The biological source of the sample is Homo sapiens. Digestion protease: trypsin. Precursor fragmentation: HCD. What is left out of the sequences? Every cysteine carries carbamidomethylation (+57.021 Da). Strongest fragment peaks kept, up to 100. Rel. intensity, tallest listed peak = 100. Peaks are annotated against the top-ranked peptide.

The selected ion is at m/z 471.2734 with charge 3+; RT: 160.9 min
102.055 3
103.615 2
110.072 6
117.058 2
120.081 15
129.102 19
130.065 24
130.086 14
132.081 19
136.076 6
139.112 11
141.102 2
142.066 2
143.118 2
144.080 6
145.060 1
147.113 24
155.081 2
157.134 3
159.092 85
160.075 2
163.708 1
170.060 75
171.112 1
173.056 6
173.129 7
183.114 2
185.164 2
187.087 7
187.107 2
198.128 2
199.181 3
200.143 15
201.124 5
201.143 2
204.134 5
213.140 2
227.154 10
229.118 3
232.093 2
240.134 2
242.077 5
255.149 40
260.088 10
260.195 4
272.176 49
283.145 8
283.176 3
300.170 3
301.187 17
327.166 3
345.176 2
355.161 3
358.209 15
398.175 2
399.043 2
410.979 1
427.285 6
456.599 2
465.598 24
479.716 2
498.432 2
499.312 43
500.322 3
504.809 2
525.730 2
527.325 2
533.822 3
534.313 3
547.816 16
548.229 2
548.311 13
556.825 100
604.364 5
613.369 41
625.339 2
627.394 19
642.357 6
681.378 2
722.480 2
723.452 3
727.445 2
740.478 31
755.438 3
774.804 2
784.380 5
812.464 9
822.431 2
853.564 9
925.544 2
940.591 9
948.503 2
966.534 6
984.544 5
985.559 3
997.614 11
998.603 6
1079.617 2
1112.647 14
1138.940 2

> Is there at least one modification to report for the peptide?
Yes, the peptide has deamidation on N3.

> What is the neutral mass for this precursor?
Subtract 1.00728 from the m/z and multiply the result by 3: 1410.798 Da.

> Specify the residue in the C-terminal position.
K, that is, lysine.

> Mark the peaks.
147.113: y1+
204.134: y2+
301.187: y3+
358.209: y4+
627.394: y6+
740.478: y7+
853.564: y8+
427.285: y8++
940.591: y9+
997.614: y10+
499.312: y10++
1112.647: y11+
556.825: y11++
613.369: y12++
300.170: b2+
129.102: y1-H2O+
130.086: y1-NH3+
187.107: y2-NH3+
283.176: y3-H2O+
723.452: y7-NH3+
547.816: y11-H2O++
548.311: y11-NH3++
604.364: y12-H2O++
398.175: b3-NH3+
272.176: a2+
465.598: precursor-NH3+++
143.118: internal IG-CO
145.060: internal GS
155.081: internal GP
171.112: internal IG
173.056: internal N(+0.98)G
173.129: internal SL-CO
183.114: internal SL-H2O
201.124: internal SL
229.118: internal LN(+0.98)
242.077: internal N(+0.98)GS-H2O
260.088: internal N(+0.98)GS
159.092: W immonium

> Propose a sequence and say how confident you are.
  WLN(+0.98)GSLLRIGPGK [99%]

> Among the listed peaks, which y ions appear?
y1, y2, y3, y4, y6, y7, y8, y9, y10, y11 and y12.